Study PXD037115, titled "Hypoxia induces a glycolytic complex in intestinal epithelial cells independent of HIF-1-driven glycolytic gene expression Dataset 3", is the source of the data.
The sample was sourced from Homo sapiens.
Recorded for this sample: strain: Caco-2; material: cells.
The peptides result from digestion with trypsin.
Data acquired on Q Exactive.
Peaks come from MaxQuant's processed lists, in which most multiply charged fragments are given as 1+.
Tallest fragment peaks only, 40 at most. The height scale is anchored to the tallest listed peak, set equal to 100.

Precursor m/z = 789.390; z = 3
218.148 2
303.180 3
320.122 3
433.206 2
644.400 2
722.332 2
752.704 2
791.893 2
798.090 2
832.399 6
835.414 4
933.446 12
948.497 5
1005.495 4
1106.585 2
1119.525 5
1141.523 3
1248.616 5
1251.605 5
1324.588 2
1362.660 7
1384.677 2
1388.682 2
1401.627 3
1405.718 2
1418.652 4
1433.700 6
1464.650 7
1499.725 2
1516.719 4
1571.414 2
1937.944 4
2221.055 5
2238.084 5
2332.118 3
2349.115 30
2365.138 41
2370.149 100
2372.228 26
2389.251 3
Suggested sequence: GAPMHDLLLWNNATVTTC[Carbamidomethyl]HSK (confidence 0.90)
Calculated monoisotopic mass: 2365.1307 Da | Cleavages seen: 9 of 20 | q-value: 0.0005 | Source protein: C-1-tetrahydrofolate synthase, cytoplasmic (MTHFD1, P11586) | Protein positions: 178-198 | Taxon: Homo sapiens
Assigned peaks: 722.33 (b7), 832.40 (y7), 835.41 (b8), 933.45 (y8), 948.50 (b9), 1005.50 (y17²⁺), 1248.62 (b11), 1362.66 (b12), 1401.63 (y12-NH3), 1418.65 (y12), 1433.70 (b13), 2221.06 (y19-NH3), 2238.08 (y19)